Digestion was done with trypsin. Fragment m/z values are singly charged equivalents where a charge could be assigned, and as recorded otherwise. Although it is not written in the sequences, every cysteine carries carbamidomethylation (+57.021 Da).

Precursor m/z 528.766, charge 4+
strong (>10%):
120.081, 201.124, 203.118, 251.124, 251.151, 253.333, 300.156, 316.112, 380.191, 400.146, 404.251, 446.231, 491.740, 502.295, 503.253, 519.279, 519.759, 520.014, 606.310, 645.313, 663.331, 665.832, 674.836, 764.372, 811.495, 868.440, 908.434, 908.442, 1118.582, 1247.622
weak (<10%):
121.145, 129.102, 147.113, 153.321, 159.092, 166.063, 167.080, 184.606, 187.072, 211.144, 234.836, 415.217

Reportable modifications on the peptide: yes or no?
The answer is no.

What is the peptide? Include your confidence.
LHEPFHFPLETTGSDGSLK
Probability correct: 99%

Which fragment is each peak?
120.081 immonium F; 129.102 y1-H2O; 147.113 y1; 201.124 internal-SL; 211.144 internal-PL; 251.151 b2; 380.191 b3; 404.251 y4; 503.253 b8²⁺; 519.279 y5; 606.310 y6; 645.313 y7-H2O; 663.331 y7; 665.832 b11-H2O²⁺; 674.836 b11²⁺; 764.372 y8; 908.442 b7; 1118.582 b9; 1247.622 b10

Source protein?
Trans-1,2-dihydrobenzene-1,2-diol dehydrogenase (LOC113502165, A0A7E5WFA4, Trichoplusia ni), residues 248 to 266.